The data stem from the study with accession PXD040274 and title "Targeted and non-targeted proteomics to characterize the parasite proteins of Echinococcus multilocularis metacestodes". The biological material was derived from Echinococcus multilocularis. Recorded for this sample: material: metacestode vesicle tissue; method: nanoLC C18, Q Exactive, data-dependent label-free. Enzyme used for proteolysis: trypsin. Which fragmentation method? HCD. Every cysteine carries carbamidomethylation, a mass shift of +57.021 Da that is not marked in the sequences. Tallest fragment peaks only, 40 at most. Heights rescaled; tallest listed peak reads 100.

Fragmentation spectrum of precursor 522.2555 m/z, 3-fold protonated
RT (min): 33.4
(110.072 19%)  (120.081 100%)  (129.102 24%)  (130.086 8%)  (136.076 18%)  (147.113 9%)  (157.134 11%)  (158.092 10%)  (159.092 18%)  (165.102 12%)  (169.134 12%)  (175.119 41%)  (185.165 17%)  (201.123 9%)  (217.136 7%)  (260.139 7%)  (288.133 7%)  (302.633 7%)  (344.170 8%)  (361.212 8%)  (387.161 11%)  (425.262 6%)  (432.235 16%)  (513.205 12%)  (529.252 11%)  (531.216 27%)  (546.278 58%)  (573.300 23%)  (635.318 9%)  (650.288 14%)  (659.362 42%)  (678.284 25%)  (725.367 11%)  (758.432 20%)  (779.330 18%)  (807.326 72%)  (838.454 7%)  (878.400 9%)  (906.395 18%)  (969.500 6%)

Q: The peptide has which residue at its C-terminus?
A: Arginine (R)

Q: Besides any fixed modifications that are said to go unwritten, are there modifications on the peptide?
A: No modification to report.

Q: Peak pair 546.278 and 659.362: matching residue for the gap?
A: Between the peaks lies a gap of 113.084, matching leucine or isoleucine (L/I), for which the residue mass is 113.084.

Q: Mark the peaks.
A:
120.08,Imm-F
158.09,y1-NH3
159.09,Imm-W
175.12,y1
344.17,y2-NH3
387.16,b3
432.24,y3
513.21,b5-H2O
529.25,y4-NH3
531.22,b5
546.28,y4
650.29,a6
659.36,y5
678.28,b6
758.43,y6
779.33,a7
807.33,b7
878.40,a8
906.40,b8

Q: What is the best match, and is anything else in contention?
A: RDDGSFEVINAWR, confident

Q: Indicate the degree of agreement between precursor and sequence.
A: The calculated m/z equals 522.2549; accordingly, the error equals +1.1 ppm.

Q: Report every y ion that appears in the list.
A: y1, y3, y4, y5 and y6.